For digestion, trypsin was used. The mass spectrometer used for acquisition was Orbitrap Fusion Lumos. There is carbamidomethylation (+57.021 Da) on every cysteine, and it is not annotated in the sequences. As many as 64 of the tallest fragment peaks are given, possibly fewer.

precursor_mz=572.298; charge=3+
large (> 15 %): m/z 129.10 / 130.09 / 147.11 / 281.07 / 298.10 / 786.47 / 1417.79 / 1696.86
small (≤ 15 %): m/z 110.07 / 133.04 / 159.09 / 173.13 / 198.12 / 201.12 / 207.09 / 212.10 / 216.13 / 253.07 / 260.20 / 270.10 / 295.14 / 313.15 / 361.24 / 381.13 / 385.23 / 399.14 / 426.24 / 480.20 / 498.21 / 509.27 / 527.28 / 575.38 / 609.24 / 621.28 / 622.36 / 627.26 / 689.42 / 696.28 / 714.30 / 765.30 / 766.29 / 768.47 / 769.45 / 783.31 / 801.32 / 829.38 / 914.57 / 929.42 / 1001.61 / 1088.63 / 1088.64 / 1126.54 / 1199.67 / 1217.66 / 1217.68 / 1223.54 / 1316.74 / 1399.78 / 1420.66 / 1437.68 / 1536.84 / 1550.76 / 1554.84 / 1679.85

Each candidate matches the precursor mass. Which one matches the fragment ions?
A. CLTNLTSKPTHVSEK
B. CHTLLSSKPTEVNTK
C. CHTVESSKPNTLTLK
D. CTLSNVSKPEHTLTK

C
Count the b and y ions that match: 2 for A, 6 for B, 21 for C and 3 for D.

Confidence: 99%
Ion assignments: 786.47 y(7), 129.10 y(1)-18, 298.10 b(2), 1417.79 y(13), 147.11 y(1), 130.09 y(1)-17, 627.26 b(5), 399.14 b(3), 1554.84 y(14), 689.42 y(6), 783.31 b(7)-18, 1217.68 y(11), 260.20 y(2), 1316.74 y(12), 361.24 y(3), 173.13 int. TV-28, 480.20 b(4)-18, 216.13 int. SK, 1088.63 y(10), 498.21 b(4), 270.10 a(2), 313.15 int. PNT, 1437.68 b(13)-18, 1399.78 y(13)-18, 212.10 int. PN, 801.32 b(7), 914.57 y(8), 201.12 int. TV, 1223.54 b(11)-18, 1536.84 y(14)-18, 575.38 y(5), 1199.67 y(11)-18, 381.13 b(3)-18, 110.07 imm H, 295.14 int. PNT-18, 696.28 b(6)-18, 426.24 int. PNTL, 714.30 b(6), 768.47 y(7)-18, 621.28 b(11)^2, 1001.61 y(9), 385.23 y(7)-17^2, 609.24 b(5)-18, 1550.76 b(14)-18, 769.45 y(7)-17, 929.42 b(8), 198.12 int. SK-18, 133.04 a(1)